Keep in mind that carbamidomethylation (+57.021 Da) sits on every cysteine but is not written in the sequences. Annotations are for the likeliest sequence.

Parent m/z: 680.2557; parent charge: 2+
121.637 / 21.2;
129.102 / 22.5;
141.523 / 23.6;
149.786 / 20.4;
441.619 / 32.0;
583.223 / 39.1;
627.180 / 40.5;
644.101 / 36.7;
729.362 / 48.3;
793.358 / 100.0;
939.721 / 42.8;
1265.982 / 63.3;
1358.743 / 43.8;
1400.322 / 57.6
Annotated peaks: y4 583.223 | y6 +PL 793.358 | y1-H2O 129.102 | y6-CH4SO 729.362
Assignment: SGM[+15.9949]CDPLCEM[+15.9949]K
Reliability: 0.60
Competing matches: other - 0.40
Observed mass: 1358.497 Da

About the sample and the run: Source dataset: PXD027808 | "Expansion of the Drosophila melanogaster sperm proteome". Source organism: Drosophila melanogaster. Conditions of this sample: strain: w1118; material: sperm from seminal vesicles; time: 7 days old; medium: cornmeal medium. Protein digestion was performed with trypsin. Run on Q Exactive.